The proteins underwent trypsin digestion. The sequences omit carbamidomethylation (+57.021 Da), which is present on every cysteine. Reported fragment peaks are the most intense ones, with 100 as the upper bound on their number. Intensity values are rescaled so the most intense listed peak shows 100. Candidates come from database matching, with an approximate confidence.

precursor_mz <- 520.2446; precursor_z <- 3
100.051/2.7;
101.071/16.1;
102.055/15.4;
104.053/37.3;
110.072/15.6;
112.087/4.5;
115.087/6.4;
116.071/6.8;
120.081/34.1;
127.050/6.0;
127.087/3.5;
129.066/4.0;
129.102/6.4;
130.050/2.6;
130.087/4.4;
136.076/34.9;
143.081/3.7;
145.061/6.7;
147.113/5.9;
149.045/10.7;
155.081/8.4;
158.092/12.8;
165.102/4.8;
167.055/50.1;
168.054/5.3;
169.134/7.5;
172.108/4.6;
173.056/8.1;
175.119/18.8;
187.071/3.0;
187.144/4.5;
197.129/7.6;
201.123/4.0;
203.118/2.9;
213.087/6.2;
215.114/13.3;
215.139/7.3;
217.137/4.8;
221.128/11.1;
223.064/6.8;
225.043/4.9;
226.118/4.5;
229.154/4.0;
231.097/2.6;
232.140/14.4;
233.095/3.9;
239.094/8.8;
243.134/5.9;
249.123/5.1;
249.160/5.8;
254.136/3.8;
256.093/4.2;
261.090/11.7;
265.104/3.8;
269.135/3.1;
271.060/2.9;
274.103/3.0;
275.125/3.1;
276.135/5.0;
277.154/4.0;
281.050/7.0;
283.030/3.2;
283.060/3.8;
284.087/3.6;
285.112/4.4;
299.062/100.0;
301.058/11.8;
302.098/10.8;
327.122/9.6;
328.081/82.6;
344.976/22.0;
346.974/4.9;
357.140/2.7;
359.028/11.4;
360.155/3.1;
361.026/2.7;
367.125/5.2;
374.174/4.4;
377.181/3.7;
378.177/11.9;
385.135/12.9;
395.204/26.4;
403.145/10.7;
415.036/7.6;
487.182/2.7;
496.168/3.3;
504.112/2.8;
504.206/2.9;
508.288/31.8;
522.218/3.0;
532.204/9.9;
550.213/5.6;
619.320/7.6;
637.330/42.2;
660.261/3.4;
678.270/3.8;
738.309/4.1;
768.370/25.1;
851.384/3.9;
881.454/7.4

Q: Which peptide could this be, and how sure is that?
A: DGETFQLMELYGR 0.99

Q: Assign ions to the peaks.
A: 101.07 -> imm(Q), 102.06 -> imm(E), 104.05 -> imm(M), 112.09 -> imm(R-NH3), 120.08 -> imm(F), 136.08 -> imm(Y), 145.06 -> a2, 158.09 -> y1-NH3, 173.06 -> b2, 175.12 -> y1, 215.11 -> y2-NH3, 232.14 -> y2, 274.10 -> a3, 284.09 -> b3-H2O, 302.10 -> b3, 374.17 -> int(LME), 377.18 -> int(TFQ), 378.18 -> y3-NH3, 385.14 -> b4-H2O, 395.20 -> y3, 403.15 -> b4, 508.29 -> y4, 522.22 -> a5, 532.20 -> b5-H2O, 550.21 -> b5, 619.32 -> y5-H2O, 637.33 -> y5, 660.26 -> b6-H2O, 678.27 -> b6, 768.37 -> y6, 881.45 -> y7